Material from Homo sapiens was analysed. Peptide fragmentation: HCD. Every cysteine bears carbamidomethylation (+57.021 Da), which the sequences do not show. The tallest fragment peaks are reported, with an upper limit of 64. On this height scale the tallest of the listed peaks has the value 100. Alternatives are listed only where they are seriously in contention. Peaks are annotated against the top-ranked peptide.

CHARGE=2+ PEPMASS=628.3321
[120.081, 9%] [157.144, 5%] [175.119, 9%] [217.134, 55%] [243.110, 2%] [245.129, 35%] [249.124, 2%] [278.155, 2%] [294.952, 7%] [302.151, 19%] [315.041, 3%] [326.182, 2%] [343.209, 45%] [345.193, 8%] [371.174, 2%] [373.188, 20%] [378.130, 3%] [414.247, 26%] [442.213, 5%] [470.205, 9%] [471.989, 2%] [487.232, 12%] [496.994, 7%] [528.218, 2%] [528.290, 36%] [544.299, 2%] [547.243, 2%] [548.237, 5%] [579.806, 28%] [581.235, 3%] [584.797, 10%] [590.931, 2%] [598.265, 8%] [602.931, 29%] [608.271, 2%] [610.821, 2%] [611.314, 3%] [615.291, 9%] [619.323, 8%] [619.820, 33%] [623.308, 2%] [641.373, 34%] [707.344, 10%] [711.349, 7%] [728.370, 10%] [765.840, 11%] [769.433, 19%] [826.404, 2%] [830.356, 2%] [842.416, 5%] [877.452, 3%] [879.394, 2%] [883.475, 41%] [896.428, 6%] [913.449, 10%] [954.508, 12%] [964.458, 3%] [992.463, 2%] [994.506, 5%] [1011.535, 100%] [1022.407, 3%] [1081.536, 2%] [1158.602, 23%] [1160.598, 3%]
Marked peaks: y1+ = 175.119, y3+ = 343.209, y4+ = 414.247, y5+ = 528.290, y6+ = 641.373, y7+ = 769.433, y8+ = 883.475, y9+ = 954.508, y10+ = 1011.535, y11+ = 1158.602, y11++ = 579.806, b2+ = 245.129, b3+ = 302.151, b4+ = 373.188, b5+ = 487.232, b6+ = 615.291, b7+ = 728.370, b8+ = 842.416, b9+ = 913.449, b11+ = 1081.536, y3-NH3+ = 326.182, y10-NH3+ = 994.506, b5-NH3+ = 470.205, b6-NH3+ = 598.265, b7-NH3+ = 711.349, b9-NH3+ = 896.428, a2+ = 217.134, a4+ = 345.193, precursor-H2O++ = 619.323, precursor-NH3++ = 619.820, int NQ = 243.110, imm F = 120.081
Candidates, best first: {"PFGANQLNAPAR": "99%"}
Elemental formula: C55H86N18O16 | Explained intensity: 82% | Source protein: Ameloblastin (AMBN, Q9NP70) | Precursor neutral mass: 1254.650 Da | Residues whose order the peaks leave open: P10-A11